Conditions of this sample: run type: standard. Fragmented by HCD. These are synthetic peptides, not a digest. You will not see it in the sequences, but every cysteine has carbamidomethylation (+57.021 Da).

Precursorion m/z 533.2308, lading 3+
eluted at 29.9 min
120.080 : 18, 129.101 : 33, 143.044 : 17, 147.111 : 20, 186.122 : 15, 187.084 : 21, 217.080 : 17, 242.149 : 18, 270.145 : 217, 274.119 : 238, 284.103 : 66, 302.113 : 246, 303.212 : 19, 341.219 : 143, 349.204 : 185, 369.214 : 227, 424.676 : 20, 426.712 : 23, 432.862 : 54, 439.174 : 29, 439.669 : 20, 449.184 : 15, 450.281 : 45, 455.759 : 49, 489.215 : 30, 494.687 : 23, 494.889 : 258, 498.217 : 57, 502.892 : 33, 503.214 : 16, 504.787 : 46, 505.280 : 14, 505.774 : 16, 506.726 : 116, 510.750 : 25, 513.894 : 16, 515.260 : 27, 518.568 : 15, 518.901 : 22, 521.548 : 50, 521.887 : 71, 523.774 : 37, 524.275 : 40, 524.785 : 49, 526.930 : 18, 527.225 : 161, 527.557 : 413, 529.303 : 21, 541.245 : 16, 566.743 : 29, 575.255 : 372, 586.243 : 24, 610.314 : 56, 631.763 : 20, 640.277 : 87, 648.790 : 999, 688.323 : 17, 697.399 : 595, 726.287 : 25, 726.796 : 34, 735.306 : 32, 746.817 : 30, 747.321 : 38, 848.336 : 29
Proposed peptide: DWFHCNQCFRK (0.99)
PTMs: only the fixed ones; Formula: C70H96N22O18S2; Calculated mass: 1596.6714 Da; Error: -0.5 ppm; Intensity explained: 60%; Order not shown by the fragments: N6-Q7
Annotation: 648.790 = y9²⁺; 527.557 = prec-NH3³⁺; 575.255 = y8²⁺; 494.889 = y10³⁺; 302.113 = b2; 274.119 = a2; 527.225 = prec-H2O³⁺; 506.726 = y7²⁺; 640.277 = y9-NH3²⁺; 284.103 = b2-H2O; 498.217 = y7-NH3²⁺; 610.314 = y4; 432.862 = y9³⁺; 450.281 = y3; 726.796 = b10²⁺ isotope; 129.101 = y1-H2O; 566.743 = y8-NH3²⁺; 726.287 = b10²⁺; 586.243 = b4; 494.687 = b7²⁺; 426.712 = y6²⁺; 147.111 = y1; 303.212 = y2; 120.080 = immonium F; 449.184 = b3